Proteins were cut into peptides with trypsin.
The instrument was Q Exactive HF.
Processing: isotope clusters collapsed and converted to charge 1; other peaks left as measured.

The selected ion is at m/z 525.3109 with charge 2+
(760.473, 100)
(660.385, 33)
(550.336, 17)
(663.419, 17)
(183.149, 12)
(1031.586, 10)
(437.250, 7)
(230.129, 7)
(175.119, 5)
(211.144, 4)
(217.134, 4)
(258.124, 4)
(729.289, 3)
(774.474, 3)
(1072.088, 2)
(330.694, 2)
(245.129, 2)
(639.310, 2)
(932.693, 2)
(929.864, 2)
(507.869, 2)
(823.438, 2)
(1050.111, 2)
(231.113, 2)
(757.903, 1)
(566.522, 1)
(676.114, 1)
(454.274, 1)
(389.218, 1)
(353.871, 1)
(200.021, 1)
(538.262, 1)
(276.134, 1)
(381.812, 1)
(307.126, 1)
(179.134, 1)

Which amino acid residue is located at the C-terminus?
Arginine, R.

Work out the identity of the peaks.
y1 +R (175.119); y3 +YV (437.250); y4 +L (550.336); y5 +L (663.419); y6 +P (760.473); y7 2+ +F (454.274); int(PL-CO) (183.149); int(PL) (211.144); int(FP-CO) (217.134); int(FP) (245.129)

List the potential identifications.
AAFPLLYVR
Reliability: confident

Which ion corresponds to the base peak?
m/z 760.473 is assigned as y6, that is, the last 6 residues (PLLYVR), charge 1+.

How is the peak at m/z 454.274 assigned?
The ion y7 2+ accounts for m/z 454.274: the last 7 residues (FPLLYVR), charge 2+.

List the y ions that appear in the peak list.
y1, y3, y4, y5, y6 and y7.

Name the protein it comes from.
eEF1A lysine and N-terminal methyltransferase (Mettl13, Q91YR5), residues 631 to 639.